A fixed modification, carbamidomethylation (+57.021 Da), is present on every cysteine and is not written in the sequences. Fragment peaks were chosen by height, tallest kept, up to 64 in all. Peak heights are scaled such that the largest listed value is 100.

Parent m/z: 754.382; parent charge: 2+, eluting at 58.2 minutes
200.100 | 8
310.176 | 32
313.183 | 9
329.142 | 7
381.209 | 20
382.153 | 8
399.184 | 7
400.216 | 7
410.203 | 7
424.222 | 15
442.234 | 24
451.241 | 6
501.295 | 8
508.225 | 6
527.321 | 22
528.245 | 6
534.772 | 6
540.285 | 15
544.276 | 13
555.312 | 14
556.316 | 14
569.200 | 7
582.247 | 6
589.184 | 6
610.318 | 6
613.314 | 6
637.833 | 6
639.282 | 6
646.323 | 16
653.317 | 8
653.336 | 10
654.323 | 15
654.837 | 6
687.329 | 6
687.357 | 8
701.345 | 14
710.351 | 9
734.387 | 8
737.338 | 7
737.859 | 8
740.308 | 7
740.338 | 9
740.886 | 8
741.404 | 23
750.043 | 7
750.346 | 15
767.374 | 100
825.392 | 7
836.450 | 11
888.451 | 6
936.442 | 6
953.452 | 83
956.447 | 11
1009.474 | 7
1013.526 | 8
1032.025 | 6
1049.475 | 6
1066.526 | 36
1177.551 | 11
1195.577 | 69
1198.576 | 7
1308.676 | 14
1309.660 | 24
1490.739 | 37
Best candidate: AQIELWNNSAAYK
Est. probability: 0.99
Other possibilities: n/a
Explained intensity: 58%
Cleavages seen: 8 of 12
Species: Flavobacterium johnsoniae
Cleavage: one end was not made by the enzyme
Order not shown by the fragments: A1-Q2, N8-A10, Y12-K13
Matched peaks: {"310.176": "y2", "381.209": "y3", "653.317": "y6", "767.374": "y7", "953.452": "y8", "1066.526": "y9", "1195.577": "y10", "1308.676": "y11", "654.837": "y11^2+", "200.100": "b2", "313.183": "b3", "442.234": "b4", "555.312": "b5", "741.404": "b6", "1198.576": "b11", "750.346": "y7-NH3", "1177.551": "y10-H2O", "646.323": "y11-NH3^2+", "710.351": "y12-NH3^2+", "424.222": "b4-H2O", "527.321": "a5"}

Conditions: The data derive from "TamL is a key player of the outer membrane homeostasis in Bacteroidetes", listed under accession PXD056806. Sample: Flavobacterium johnsoniae. Sample details: medium: CYE medium. Proteolytic enzyme: trypsin. Spectra were acquired on timsTOF Pro.